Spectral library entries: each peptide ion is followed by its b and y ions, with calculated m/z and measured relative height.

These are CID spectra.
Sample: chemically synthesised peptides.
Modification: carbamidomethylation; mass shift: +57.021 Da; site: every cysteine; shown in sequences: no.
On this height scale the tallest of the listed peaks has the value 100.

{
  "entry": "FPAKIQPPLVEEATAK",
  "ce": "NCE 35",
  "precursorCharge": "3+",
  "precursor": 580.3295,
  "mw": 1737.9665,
  "peak_mz": [1420.78,1295.72,1182.64,1091.66,1054.58,992.59,957.53,879.51,860.47,796.94,796.46,782.46,761.42,747.93,747.39,712.41,710.90,685.40,675.38,648.36,648.32,610.86,591.82,557.34,546.33,527.79,519.28,496.80,479.27,444.26,440.26,430.74,391.73,390.23,374.20,343.21,319.20,316.17,279.18,260.14,245.13,222.63,218.15],
  "rel_int": [1,1,1,1,5,4,12,1,9,30,30,3,3,49,49,7,2,36,3,24,24,5,1,5,19,100,7,19,6,3,8,1,7,3,3,1,2,1,1,1,3,1,1],
  "label": ["b13","y12","y11","b10","y10","b9","y9","b8","y8","b15^2+","y15^2+","b7","b14^2+","y14^2+","y7","y13^2+","b13^2+","b6","b12^2+","y12^2+","y6","b11^2+","y11^2+","b5","b10^2+","y10^2+","y5","b9^2+","y9^2+","b4","b8^2+","y8^2+","b7^2+","y4","y7^2+","b6^2+","y3","b3","b5^2+","y5^2+","b2","b4^2+","y2"]
}

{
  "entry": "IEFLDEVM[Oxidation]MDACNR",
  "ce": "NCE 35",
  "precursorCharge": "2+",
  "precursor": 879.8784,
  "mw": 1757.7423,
  "peak_mz": [1584.64,1516.62,1470.59,1369.55,1310.56,1256.47,1239.53,1141.44,1124.50,1012.40,993.46,913.33,846.42,823.34,766.30,758.82,747.36,685.28,635.26,628.74,618.31,571.23,520.23,506.70,503.29,457.17,449.19,390.20,289.16],
  "rel_int": [11,8,10,18,26,72,31,39,25,56,28,100,40,7,62,47,24,8,55,3,18,2,45,2,10,4,32,19,7],
  "label": ["b13","y12","b12","y11","b11","y10","b10","y9","b9","y8","b8","y7","b7","y13^2+","y6","y12^2+","b6","y11^2+","y5","y10^2+","b5","y9^2+","y4","y8^2+","b4","y7^2+","y3","b3","y2"]
}

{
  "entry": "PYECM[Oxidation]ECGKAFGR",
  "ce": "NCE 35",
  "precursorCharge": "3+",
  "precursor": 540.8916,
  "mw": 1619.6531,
  "peak_mz": [1231.50,1171.42,1071.47,1043.33,986.31,924.44,826.27,795.39,762.31,723.78,697.23,695.27,680.78,635.36,621.73,616.25,586.21,578.34,550.20,536.24,462.72,450.25,398.20,390.17,379.21,318.18,289.67,261.12,232.14,225.63,190.11,175.12],
  "rel_int": [1,1,1,1,1,3,4,3,73,2,2,1,100,9,2,33,2,3,3,1,5,19,16,9,7,2,1,14,3,1,1,4],
  "label": ["y10","b9","y9","b8","b7","y8","b6","y7","y12^2+","b12^2+","b5","b11^2+","y11^2+","y6","b10^2+","y10^2+","b9^2+","y5","b4","y9^2+","y8^2+","y4","y7^2+","b3","y3","y6^2+","y5^2+","b2","y2","y4^2+","y3^2+","y1"]
}

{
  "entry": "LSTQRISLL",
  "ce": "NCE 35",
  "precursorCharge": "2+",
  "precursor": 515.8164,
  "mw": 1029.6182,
  "peak_mz": [917.54,899.53,830.51,786.45,729.46,699.41,601.40,586.33,459.27,450.27,445.30,430.23,415.76,393.73,365.23,350.21,332.22,302.17,301.21,293.67,245.19,201.12],
  "rel_int": [10,30,40,61,16,41,17,21,12,100,10,4,43,26,1,4,11,2,1,1,26,20],
  "label": ["y8","b8","y7","b7","y6","b6","y5","b5","y8^2+","b8^2+","y4","b4","y7^2+","b7^2+","y6^2+","b6^2+","y3","b3","y5^2+","b5^2+","y2","b2"]
}

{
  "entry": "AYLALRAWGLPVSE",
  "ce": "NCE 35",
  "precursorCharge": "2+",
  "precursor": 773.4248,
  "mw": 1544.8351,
  "peak_mz": [1398.79,1311.76,1311.74,1212.69,1198.66,1127.62,1115.64,1014.54,1002.55,945.53,858.44,787.40,759.45,737.91,699.90,688.41,656.38,656.37,606.85,601.32,564.31,558.32,544.30,532.31,473.27,431.21,419.23,380.23,348.19,334.16,235.11,235.09],
  "rel_int": [5,8,8,3,6,6,100,8,18,60,11,13,18,21,90,21,23,23,6,31,1,6,16,5,4,65,3,1,3,3,5,5],
  "label": ["b13","b12","y12","b11","y11","y10","b10","y9","b9","b8","y8","y7","b7","y13^2+","b13^2+","b6","b12^2+","y12^2+","b11^2+","y6","y10^2+","b10^2+","y5","b5","b8^2+","y4","b4","b7^2+","b3","y3","b2","y2"]
}

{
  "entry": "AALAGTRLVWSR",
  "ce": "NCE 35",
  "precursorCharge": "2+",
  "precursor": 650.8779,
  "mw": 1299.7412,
  "peak_mz": [1158.67,1126.64,1045.59,1039.60,974.55,917.53,853.53,816.48,754.46,660.38,641.37,615.36,579.84,563.82,547.30,523.30,520.31,487.78,485.27,459.27,448.23,427.27,408.75,384.22,377.73,327.20,321.19,262.15,256.17],
  "rel_int": [1,24,1,17,3,1,33,1,6,17,100,4,7,1,12,6,1,3,2,1,17,1,1,1,1,4,1,4,15],
  "label": ["y10","b11","y9","b10","y8","y7","b9","y6","b8","y5","b7","y11^2+","y10^2+","b11^2+","y4","y9^2+","b10^2+","y8^2+","b6","y7^2+","y3","b9^2+","y6^2+","b5","b8^2+","b4","b7^2+","y2","b3"]
}

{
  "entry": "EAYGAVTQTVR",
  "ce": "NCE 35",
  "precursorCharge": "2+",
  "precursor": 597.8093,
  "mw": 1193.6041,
  "peak_mz": [1065.57,1020.50,994.53,921.43,831.47,820.38,774.45,703.41,692.33,604.34,591.28,533.29,503.29,497.77,492.21,421.17,416.24,387.73,375.24,364.15,352.21,302.67,274.19,201.09,175.12],
  "rel_int": [1,4,10,6,35,6,18,83,6,100,1,1,26,1,17,2,1,1,23,5,1,1,10,4,4],
  "label": ["y10","b10","y9","b9","y8","b8","y7","y6","b7","y5","b6","y10^2+","y4","y9^2+","b5","b4","y8^2+","y7^2+","y3","b3","y6^2+","y5^2+","y2","b2","y1"]
}

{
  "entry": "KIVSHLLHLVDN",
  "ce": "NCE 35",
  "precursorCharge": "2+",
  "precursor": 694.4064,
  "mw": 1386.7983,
  "peak_mz": [1259.71,1255.75,1146.63,1140.73,1047.56,1041.66,960.53,928.57,823.47,791.51,710.38,678.43,630.36,628.38,597.30,573.82,570.87,565.35,524.28,521.33,464.79,460.24,428.29,412.24,396.26,347.16,341.25,248.09,242.19],
  "rel_int": [3,1,7,5,7,17,5,23,4,17,6,10,11,100,17,4,68,7,1,35,12,5,2,1,1,2,3,3,1],
  "label": ["y11","b11","y10","b10","y9","b9","y8","b8","y7","b7","y6","b6","y11^2+","b11^2+","y5","y10^2+","b10^2+","b5","y9^2+","b9^2+","b8^2+","y4","b4","y7^2+","b7^2+","y3","b3","y2","b2"]
}